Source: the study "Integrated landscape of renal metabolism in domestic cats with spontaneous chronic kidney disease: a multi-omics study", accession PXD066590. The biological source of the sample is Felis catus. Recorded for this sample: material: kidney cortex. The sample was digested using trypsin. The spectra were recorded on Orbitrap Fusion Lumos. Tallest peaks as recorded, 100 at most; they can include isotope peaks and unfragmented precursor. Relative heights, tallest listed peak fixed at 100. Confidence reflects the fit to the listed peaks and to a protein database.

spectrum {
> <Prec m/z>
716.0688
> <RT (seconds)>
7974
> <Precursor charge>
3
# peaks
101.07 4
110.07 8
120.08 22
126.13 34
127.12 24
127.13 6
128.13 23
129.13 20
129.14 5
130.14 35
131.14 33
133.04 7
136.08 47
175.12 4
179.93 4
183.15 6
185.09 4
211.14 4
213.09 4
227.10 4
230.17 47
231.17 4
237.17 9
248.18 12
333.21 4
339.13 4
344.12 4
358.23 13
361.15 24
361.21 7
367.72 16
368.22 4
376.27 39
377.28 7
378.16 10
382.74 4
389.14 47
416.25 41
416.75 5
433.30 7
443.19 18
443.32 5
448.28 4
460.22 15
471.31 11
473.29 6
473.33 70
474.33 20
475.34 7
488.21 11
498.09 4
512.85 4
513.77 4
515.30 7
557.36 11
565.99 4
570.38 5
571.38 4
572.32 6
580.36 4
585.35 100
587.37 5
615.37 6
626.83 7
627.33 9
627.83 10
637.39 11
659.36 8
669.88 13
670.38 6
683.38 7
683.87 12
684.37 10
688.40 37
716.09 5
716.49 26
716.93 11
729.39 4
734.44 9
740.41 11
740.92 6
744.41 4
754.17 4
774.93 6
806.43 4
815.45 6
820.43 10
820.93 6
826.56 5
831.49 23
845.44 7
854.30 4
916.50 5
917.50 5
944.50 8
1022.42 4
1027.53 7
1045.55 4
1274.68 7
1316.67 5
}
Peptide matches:
  (+229.16)-VQDSWVTNGVPPGFGK(+229.16) (90%)
Formula: C93[13C]8H154N22[15N]2O27
Precursor mass error: +10.3 ppm
Intensity explained: 42%
Cleavages seen: 11 of 15
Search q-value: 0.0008
Protein's organism: Felis catus
Annotation:
  101.07 Imm-Q
  120.08 Imm-F
  126.13 tag reporter
  127.12 tag reporter
  127.13 tag reporter
  128.13 tag reporter
  129.13 tag reporter
  129.14 tag reporter
  130.14 tag reporter
  131.14 tag reporter
  230.17 intact tag
  231.17 intact tag isotope
  367.72 y5++
  368.22 y5++ isotope
  376.27 y1
  377.28 y1 isotope
  389.14 internal DSW
  416.25 y6++
  416.75 y6++ isotope
  433.30 y2
  488.21 internal DSWV
  572.32 b3
  580.36 y3
  637.39 y4
  659.36 b4
  734.44 y5
  744.41 y12++
  831.49 y6
  845.44 b5
  916.50 a6
  917.50 a6 isotope
  944.50 b6
  1045.55 b7